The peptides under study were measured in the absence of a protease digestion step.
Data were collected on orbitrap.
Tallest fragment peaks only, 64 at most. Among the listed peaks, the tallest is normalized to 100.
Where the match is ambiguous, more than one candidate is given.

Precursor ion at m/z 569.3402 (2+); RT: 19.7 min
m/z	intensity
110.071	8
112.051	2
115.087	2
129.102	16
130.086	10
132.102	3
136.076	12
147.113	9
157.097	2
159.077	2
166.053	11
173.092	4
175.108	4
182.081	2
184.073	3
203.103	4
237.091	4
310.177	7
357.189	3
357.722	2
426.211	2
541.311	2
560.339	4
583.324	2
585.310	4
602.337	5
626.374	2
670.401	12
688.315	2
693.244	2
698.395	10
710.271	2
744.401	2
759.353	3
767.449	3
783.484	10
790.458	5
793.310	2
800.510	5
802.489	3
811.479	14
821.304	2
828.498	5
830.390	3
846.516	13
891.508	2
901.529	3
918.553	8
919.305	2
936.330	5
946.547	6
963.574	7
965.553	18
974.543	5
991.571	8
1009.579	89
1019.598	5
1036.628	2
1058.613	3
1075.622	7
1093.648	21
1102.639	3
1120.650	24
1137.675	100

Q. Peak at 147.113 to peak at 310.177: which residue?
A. The spacing comes out at 163.064. That corresponds to tyrosine (Y), residue mass 163.063.

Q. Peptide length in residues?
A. Peptide length = 9 residues.

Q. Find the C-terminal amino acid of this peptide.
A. Residue: lysine (K).

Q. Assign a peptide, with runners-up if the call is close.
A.
#1 TTSRRILYK, probability 99%

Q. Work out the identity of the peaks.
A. 129.102 -> y1-18; 130.086 -> y1-17; 136.076 -> imm Y; 147.113 -> y1; 175.108 -> a2; 203.103 -> b2; 310.177 -> y2; 560.339 -> p-18^2+; 585.310 -> b5-17; 602.337 -> b5; 698.395 -> b6-17; 800.510 -> a7; 811.479 -> b7-17; 828.498 -> b7; 918.553 -> y7-17; 963.574 -> a8; 974.543 -> b8-17; 991.571 -> b8; 1019.598 -> y8-17; 1036.628 -> y8; 1137.675 -> p

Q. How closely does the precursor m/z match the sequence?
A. Theoretical m/z = 569.3406, thus error = -0.7 ppm.

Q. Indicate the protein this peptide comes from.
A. U5 small nuclear ribonucleoprotein 40 kDa protein (SNRNP40, Q96DI7), residues 314 to 322.

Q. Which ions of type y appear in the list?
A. y1, y2 and y8.